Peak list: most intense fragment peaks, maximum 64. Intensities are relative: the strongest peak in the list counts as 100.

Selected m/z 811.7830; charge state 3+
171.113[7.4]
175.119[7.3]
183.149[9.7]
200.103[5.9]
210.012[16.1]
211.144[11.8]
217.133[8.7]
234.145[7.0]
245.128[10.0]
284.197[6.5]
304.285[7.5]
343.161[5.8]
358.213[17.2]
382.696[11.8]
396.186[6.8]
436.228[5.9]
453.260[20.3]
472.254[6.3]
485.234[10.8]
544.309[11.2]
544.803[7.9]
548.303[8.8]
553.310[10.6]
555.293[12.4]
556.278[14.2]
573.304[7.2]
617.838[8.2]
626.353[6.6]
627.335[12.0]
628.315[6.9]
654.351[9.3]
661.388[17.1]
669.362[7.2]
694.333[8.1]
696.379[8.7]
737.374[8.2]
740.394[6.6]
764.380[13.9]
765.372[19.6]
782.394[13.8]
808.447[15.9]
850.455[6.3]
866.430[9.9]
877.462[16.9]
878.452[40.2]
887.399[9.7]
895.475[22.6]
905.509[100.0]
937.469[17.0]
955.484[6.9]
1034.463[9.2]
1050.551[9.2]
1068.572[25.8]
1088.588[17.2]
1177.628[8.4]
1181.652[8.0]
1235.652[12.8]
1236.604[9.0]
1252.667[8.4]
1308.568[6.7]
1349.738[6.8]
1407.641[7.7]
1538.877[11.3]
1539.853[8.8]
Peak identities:
- y2 +SK, 234.145
- y5 +NTV, 548.303
- y6 +L, 661.388
- y7 +F, 808.447
- y8 +P, 905.509
- y8 2+, 453.260
- y9 +Y, 1068.572
- y10 +L, 1181.652
- y13 +PLF, 1538.877
- b2 +QA, 200.103
- b7, 782.394
- b8 +I, 895.475
- b10 2+ +PL, 553.310
- b11 +F, 1252.667
- y9-H2O, 1050.551
- b6-H2O, 627.335
- b6-NH3, 628.315
- b7-H2O, 764.380
- b7-NH3, 765.372
- b7-H2O 2+, 382.696
- b8-H2O, 877.462
- b8-NH3, 878.452
- b10-NH3, 1088.588
- b10-H2O 2+, 544.309
- b10-NH3 2+, 544.803
- b11-NH3, 1235.652
- b11-H2O 2+, 617.838
- IP-CO internal, 183.149
- IP internal, 211.144
- PF-CO internal, 217.133
- PF internal, 245.128
- PLF internal, 358.213
- LNAH internal, 436.228
- PFLN internal, 472.254
- PFLNT internal, 573.304
Peptide call: QAFLNAHIPLFLYPFLNTVSK
Conf.: 0.99
Alternative assignments: -
Mods: none | Molecular formula: C119H177N27O28 | Precursor error: +0.6 ppm | Explained intensity: 68% | Bond coverage: 11 of 20 | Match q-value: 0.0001 | From protein: Cell differentiation protein RCD1 (TGGT1_258980, A0A125YIK7) | Protein positions: 168-188 | Order not shown by the fragments: Q1-A2, F3-H7, P9-L10, N17-V19, S20-K21

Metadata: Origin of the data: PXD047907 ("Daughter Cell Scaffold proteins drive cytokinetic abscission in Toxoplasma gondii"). The biological source of the sample is Toxoplasma gondii GT1. Sample details: material: tachyzoites. Proteins were subjected to digestion with trypsin. Which instrument? Q Exactive.